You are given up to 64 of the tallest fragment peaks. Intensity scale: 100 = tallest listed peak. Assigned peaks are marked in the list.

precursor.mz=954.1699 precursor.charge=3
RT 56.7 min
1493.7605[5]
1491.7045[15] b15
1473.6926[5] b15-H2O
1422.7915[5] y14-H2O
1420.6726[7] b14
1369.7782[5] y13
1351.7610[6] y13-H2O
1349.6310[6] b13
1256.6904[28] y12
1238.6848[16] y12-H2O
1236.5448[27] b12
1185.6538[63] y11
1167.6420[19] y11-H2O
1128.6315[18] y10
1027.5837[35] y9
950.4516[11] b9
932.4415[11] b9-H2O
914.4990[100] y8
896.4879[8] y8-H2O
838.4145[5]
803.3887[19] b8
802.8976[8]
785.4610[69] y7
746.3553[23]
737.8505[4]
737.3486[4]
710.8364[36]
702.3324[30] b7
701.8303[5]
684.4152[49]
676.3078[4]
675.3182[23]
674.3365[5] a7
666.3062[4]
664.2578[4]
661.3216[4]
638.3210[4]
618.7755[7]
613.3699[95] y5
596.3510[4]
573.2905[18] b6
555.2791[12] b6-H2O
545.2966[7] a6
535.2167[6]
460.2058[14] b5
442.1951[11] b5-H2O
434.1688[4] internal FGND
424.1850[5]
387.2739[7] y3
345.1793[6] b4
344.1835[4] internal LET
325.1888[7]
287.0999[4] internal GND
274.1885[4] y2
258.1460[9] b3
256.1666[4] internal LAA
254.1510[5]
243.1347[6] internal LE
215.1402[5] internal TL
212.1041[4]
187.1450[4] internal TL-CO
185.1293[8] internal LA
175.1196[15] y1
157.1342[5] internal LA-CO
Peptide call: SGLSDLETFGNDLAALAGTLETAPELVR 90%
Chemical formula: C124H202N32O45
Theoretical neutral mass: 2859.4502 Da
Matched intensity: 77%
Bond coverage: 21 of 27
Protein match: ATP synthase subunit delta (atpH, Q72E01)
Residues: 21-48
Order not shown by the fragments: S1-L3, G10-D12, T22-A23, P24-E25

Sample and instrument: Species listed for the study: Nitratidesulfovibrio vulgaris str. Hildenborough and Methanococcus maripaludis S2. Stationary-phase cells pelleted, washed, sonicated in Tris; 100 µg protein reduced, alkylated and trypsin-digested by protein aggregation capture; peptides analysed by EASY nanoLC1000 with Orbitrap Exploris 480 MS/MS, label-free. Recorded for this sample: material: whole cells; medium: CCMA medium, anaerobic, 37 °C; time: stationary phase. Protease: trypsin. Fragmentation by HCD; spectra measured on Orbitrap Exploris 480.